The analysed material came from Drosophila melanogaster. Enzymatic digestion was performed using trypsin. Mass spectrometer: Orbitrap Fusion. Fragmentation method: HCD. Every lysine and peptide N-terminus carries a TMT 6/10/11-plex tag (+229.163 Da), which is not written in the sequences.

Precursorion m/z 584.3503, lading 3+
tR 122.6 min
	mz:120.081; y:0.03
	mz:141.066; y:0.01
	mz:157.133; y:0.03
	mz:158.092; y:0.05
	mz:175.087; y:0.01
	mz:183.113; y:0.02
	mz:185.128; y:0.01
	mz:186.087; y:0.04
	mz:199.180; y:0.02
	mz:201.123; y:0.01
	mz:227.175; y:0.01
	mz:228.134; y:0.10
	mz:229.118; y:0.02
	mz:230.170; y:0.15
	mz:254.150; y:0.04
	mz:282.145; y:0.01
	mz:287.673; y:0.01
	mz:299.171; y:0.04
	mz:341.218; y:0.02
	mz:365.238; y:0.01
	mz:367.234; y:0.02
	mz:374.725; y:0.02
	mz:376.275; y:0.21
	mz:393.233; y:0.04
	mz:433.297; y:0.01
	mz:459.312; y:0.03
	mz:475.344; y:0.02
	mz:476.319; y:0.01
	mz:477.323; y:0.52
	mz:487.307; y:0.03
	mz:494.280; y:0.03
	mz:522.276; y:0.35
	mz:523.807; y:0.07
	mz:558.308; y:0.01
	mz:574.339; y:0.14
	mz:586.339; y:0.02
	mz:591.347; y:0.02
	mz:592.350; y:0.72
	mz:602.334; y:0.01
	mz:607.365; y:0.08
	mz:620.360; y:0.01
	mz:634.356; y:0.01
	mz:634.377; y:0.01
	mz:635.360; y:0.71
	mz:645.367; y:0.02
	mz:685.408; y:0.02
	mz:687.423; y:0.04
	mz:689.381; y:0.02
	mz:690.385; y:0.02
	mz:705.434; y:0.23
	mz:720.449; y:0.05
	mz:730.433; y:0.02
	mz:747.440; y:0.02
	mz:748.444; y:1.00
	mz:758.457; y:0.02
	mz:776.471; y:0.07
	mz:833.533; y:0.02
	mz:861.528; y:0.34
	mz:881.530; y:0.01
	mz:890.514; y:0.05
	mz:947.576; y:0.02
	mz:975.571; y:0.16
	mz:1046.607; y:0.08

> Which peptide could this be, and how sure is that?
YEILLNALDTK (99%)

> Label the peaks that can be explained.
376.275 is y1, 477.323 is y2, 592.350 is y3, 705.434 is y4, 776.471 is y5, 890.514 is y6, 393.233 is b1, 522.276 is b2, 635.360 is b3, 748.444 is b4, 861.528 is b5, 975.571 is b6, 1046.607 is b7, 459.312 is y2-H2O, 574.339 is y3-H2O, 287.673 is y3-H2O(2+), 687.423 is y4-H2O, 758.457 is y5-H2O, 730.433 is b4-H2O, 365.238 is a1, 494.280 is a2, 607.365 is a3, 720.449 is a4, 833.533 is a5, 947.576 is a6, 157.133 is internal AL-CO, 158.092 is internal NA-CO, 185.128 is internal AL, 186.087 is internal NA, 199.180 is internal IL-CO, 201.123 is internal LD-CO, 227.175 is internal IL, 228.134 is internal LN, 229.118 is internal LD, 299.171 is internal LNA, 341.218 is internal LLN, 230.170 is intact tag

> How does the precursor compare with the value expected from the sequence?
The calculated m/z comes out at 584.3500, for an error of +0.5 ppm.

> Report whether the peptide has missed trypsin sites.
None present.

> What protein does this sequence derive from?
Cathepsin F (CtsF, Q9VN93), residues 105 to 115.

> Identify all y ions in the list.
y1, y2, y3, y4, y5 and y6.